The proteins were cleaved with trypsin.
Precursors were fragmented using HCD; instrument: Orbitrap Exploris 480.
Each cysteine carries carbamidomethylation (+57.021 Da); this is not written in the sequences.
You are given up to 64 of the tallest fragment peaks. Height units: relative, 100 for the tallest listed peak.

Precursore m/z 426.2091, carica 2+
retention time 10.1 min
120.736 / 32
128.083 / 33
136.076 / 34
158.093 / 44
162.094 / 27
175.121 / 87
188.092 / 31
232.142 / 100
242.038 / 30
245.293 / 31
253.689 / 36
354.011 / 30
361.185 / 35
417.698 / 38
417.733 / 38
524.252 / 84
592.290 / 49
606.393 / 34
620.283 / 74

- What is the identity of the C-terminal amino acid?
  Residue: arginine (R).

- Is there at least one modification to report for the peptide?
  None to report.

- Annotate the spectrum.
  175.121 (y1) | 232.142 (y2) | 361.185 (y3) | 524.252 (y4) | 620.283 (b5) | 158.093 (y1-NH3) | 592.290 (a5) | 417.698 (prec-NH3++) | 136.076 (imm Y)

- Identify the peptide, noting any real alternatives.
  GNRYEGR (confidence 0.95)

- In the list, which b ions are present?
  b5.

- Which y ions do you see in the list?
  y1, y2, y3 and y4.